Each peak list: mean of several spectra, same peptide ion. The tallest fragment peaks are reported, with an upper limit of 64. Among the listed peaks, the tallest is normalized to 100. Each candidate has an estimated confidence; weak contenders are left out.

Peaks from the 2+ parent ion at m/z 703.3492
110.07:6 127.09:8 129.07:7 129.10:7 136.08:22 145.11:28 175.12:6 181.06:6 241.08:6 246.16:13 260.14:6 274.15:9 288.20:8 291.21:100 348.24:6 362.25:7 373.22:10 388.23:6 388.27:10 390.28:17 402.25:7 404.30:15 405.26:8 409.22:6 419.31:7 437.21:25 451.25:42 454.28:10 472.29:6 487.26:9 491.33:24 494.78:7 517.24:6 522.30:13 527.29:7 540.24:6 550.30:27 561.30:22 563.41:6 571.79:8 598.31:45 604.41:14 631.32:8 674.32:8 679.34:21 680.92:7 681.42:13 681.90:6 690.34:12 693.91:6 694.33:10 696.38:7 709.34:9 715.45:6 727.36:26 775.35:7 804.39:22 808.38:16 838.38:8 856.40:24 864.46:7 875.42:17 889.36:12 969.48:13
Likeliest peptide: (itraq4)-EYLEEFC(cam)K(itraq4) - 99%
PTMs: an iTRAQ 4-plex tag on the N-terminus, carbamidomethylation on C7 and an iTRAQ 4-plex tag on K8
Elemental formula: C58[13C]6H96N12[15N]2O19S
Theoretical neutral mass: 1404.6839 Da
Residues the ladder does not order: none
Ion assignments:
| m/z | ion |
|---|---|
| 136.08 | imm Y |
| 145.11 | intact tag |
| 246.16 | a1 |
| 274.15 | b1 |
| 291.21 | y1 |
| 409.22 | a2 |
| 437.21 | b2 |
| 451.25 | y2 |
| 522.30 | a3 |
| 550.30 | b3 |
| 598.31 | y3 |
| 679.34 | b4 |
| 709.34 | y4-H2O |
| 727.36 | y4 |
| 808.38 | b5 |
| 838.38 | y5-H2O |
| 856.40 | y5 |
| 969.48 | y6 |

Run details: Sample species: Plasmodium falciparum. Which fragmentation method? HCD.